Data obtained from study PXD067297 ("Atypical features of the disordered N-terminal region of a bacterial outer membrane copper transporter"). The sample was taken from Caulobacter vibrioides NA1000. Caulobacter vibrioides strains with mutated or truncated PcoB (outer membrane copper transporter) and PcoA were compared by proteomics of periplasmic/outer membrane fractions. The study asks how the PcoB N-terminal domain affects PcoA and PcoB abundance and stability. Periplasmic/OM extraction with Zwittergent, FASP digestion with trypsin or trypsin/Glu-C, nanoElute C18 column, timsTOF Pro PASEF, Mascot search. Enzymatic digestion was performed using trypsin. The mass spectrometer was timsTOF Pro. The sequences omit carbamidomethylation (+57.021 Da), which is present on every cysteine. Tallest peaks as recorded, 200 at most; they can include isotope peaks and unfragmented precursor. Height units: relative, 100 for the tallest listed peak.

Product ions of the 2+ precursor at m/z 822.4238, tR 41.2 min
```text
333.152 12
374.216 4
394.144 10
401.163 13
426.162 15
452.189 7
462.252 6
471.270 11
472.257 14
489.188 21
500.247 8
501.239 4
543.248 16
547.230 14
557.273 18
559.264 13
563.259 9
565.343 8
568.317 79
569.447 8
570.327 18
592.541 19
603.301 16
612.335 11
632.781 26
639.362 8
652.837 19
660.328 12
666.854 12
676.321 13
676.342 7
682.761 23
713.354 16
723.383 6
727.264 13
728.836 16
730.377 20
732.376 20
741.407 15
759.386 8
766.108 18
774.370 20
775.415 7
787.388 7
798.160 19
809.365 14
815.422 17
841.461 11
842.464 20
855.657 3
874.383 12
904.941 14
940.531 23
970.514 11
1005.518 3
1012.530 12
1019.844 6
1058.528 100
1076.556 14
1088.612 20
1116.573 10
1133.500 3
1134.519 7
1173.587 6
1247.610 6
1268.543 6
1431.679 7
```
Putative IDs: {"LAEWGFVTTAPPAQR": "90%"}
Modified residues: none; Chemical formula: C76H114N20O21; Theoretical neutral mass: 1642.8467 Da; Cleavages seen: 9 of 14; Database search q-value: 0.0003; Protein: DNA ligase (ligA, B8H5Y7); Organism: Caulobacter vibrioides; Neutral mass: 1642.833 Da; Residues whose order the peaks leave open: L1-A2, E3-W4, A13-R15
Labelled peaks: y3 at 374.216; y4 at 471.270; y5 at 568.317; y6 at 639.362; y8 at 841.461; y9 at 940.531; y13^2 at 730.377; b4 at 500.247; b5 at 557.273; b9 at 1005.518; b10 at 1076.556; b11 at 1173.587; y7-NH3 at 723.383; y9-NH3^2 at 462.252; b10-H2O at 1058.528; a4 at 472.257